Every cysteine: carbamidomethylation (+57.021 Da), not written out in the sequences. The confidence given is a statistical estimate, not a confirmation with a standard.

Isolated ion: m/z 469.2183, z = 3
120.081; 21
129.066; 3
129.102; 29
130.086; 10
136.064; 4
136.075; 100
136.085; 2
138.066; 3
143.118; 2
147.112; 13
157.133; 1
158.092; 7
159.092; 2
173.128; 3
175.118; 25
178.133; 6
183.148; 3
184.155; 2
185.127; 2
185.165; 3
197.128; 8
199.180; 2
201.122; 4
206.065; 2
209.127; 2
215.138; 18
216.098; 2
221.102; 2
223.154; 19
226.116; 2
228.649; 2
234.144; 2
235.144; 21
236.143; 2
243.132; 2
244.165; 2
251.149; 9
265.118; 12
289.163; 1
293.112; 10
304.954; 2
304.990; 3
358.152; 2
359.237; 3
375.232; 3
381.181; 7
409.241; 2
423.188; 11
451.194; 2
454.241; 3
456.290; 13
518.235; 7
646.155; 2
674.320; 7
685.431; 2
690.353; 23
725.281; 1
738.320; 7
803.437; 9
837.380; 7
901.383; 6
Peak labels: 147.112 y1 +K, 234.144 y2 +S, 381.181 y3 +M(ox), 518.235 y4 +H, 738.320 y6 +GY, 901.383 y7 +Y, 451.194 y7(2+), 129.102 y1-H2O, 130.086 y1-NH3, 454.241 y4-CH4SO, 674.320 y6-CH4SO, 837.380 y7-CH4SO, 235.144 a2, 358.152 internal GYH, 136.075 immonium Y
Peptide call: VYEIYGYHM(ox)SK
P(correct): 0.99
Calculated monoisotopic mass: 1404.6384 Da
Backbone bonds with an ion: 6 of 10
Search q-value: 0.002
Protein: Glucose 1,6-bisphosphate synthase (Pgm2l1, Q8CAA7)
Residues: 477-487
Protein's organism: Mus musculus
Precursor neutral mass: 1404.633 Da
Order not shown by the fragments: V1-I4, G6-Y7

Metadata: Sample species: Mus musculus. Sample details: material: male germ cells; fraction: fraction 3. Enzymatic digestion was performed using trypsin. Mass spectrometer Q Exactive HF, fragmentation HCD.